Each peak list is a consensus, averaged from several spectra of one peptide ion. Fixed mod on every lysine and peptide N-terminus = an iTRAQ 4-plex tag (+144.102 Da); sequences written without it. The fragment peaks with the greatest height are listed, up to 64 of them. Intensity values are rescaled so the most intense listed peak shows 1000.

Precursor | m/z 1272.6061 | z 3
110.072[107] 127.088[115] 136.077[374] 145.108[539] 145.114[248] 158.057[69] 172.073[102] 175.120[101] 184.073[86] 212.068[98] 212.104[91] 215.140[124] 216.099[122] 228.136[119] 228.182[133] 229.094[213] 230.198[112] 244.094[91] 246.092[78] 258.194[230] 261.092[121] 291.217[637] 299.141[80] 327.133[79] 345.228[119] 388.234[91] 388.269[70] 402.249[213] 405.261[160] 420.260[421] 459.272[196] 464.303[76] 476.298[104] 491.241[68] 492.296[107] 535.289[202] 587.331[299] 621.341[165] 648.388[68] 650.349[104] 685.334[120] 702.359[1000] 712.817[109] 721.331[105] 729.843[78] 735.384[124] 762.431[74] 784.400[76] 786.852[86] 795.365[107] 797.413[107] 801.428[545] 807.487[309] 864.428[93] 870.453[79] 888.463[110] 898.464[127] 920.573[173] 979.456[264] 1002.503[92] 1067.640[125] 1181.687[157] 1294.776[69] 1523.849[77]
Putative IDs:
#1 ISNQDVSNNNNNMMEYYTNMLNFLKDEK (0.99)
Mods: only the fixed ones; Explained intensity: 68%; Stretches of unproven order: N9-M20
Fragment ions: 291.217: y1+, 420.260: y2+, 535.289: y3+, 807.487: y4+, 920.573: y5+, 1067.640: y6+, 1181.687: y7+, 1294.776: y8+, 258.194: b1+, 345.228: b2+, 459.272: b3+, 587.331: b4+, 702.359: b5+, 801.428: b6+, 888.463: b7+, 1002.503: b8+, 402.249: y2-H2O+, 685.334: b5-NH3+, 784.400: b6-NH3+, 870.453: b7-H2O+, 230.198: a1+, 216.099: internal TN, 228.136: internal LN, 229.094: internal NN, 244.094: internal QD, 246.092: internal NM, 261.092: internal ME, 299.141: internal YY-CO, 327.133: internal YY, 388.234: internal KD, 648.388: internal FLKD, 136.077: imm. Y, 145.108: intact tag

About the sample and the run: Derived from Plasmodium falciparum. The fragmentation method was HCD.